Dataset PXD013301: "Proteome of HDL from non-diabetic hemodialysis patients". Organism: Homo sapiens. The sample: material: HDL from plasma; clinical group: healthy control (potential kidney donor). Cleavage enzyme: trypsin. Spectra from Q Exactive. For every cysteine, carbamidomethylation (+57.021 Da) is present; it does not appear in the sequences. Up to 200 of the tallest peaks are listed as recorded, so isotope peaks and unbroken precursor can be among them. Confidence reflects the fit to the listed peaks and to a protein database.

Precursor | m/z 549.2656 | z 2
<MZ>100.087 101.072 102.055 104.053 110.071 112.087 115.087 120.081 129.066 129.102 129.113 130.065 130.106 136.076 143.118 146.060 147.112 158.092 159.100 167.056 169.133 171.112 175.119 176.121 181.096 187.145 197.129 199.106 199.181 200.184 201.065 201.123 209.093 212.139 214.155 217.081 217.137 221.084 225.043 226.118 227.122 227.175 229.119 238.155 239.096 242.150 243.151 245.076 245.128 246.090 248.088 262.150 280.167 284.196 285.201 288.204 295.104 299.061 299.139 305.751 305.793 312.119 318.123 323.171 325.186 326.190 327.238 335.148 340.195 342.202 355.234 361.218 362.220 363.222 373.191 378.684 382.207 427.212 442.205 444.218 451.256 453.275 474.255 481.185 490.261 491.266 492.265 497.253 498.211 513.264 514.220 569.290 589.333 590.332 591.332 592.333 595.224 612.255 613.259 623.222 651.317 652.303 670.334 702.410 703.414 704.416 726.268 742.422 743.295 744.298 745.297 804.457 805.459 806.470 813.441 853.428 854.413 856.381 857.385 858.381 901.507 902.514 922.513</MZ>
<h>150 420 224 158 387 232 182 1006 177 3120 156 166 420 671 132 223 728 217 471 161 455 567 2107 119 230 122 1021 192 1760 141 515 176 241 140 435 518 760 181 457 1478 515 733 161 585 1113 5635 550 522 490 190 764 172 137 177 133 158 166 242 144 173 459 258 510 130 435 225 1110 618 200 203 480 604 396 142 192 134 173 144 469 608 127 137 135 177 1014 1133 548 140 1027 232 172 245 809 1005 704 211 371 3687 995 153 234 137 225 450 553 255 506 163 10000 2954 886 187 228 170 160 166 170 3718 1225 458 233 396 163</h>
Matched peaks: {"175.12": "y1", "335.15": "y2", "498.21": "y3", "612.26": "y4", "743.30": "y5", "856.38": "y6", "129.07": "b2", "242.15": "b3", "355.23": "b4", "158.09": "y1-NH3", "318.12": "y2-NH3", "481.19": "y3-NH3", "595.22": "y4-NH3", "726.27": "y5-NH3", "101.07": "a2", "214.16": "a3", "327.24": "a4", "143.12": "internal-GL-CO", "171.11": "internal-GL", "199.18": "internal-LI-CO", "227.18": "internal-LI", "246.09": "internal-MN", "284.20": "internal-GLI", "104.05": "imm(M)", "112.09": "imm(R-NH3)", "129.11": "imm(R)", "136.08": "imm(Y)", "176.12": "y1 M+1", "200.18": "internal-LI-CO M+1", "243.15": "b3 M+1", "613.26": "y4 M+1", "744.30": "y5 M+1", "745.30": "y5 M+2", "857.39": "y6 M+1"}
Top hit: AGLIMNYCR (99%)
PTMs: only the fixed ones; Molecular formula: C46H76N14O13S2; Calculated mass: 1096.5158 Da; Error: +0.8 ppm; Bonds covered: 7 of 8; Protein match: Apolipoprotein(a) (LPA, P08519); Termini: one end was not made by the enzyme